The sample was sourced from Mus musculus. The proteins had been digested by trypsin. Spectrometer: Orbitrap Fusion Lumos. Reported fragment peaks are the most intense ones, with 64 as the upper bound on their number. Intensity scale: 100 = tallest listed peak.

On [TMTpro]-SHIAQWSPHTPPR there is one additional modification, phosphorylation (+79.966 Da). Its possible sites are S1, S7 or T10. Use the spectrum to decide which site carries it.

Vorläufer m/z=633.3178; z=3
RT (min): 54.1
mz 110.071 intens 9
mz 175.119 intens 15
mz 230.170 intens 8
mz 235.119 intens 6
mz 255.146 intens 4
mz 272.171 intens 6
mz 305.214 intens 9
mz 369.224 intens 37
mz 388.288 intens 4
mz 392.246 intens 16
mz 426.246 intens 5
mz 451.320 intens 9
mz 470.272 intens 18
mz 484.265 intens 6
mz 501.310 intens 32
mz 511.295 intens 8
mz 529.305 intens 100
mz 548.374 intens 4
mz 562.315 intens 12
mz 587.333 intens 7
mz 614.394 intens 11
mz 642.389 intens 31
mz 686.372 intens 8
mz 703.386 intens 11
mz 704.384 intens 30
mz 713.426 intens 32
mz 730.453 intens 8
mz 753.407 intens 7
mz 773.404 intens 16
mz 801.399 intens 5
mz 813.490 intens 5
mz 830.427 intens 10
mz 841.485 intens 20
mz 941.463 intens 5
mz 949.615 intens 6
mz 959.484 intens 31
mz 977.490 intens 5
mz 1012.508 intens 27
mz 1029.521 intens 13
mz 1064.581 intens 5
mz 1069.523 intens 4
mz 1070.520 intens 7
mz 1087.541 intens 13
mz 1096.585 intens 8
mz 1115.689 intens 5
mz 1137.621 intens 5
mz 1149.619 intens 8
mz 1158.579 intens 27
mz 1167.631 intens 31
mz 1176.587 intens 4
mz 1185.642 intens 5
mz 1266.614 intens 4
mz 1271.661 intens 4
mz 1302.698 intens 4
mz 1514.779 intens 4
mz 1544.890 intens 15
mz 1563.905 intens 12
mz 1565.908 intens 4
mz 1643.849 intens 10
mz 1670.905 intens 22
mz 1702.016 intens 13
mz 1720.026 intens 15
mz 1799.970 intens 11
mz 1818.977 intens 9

The site is S7: [TMTpro]-SHIAQWS[Phospho]PHTPPR. The observation of y4 at 470.272 and y6 at 704.384 is consistent with S7 and inconsistent with T10. Ion evidence (b2 at 529.305, b3 at 642.389 and b4 at 713.426) fits S7, not S1.

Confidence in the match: 99%
Peak annotations: 110.071 imm. H | 175.119 y1 | 235.119 int(PH) | 255.146 y2-17 | 272.171 y2 | 305.214 cleaved tag | 369.224 y3 | 392.246 b1 | 470.272 y4 | 501.310 a2 | 511.295 b2-18 | 529.305 b2 | 614.394 a3 | 642.389 b3 | 686.372 y6-18 | 704.384 y6 | 713.426 b4 | 773.404 y7-98 | 813.490 a5 | 841.485 b5 | 959.484 y8-98 | 1087.541 y9-98 | 1096.585 b7-98 | 1158.579 y10-98 | 1271.661 y11-98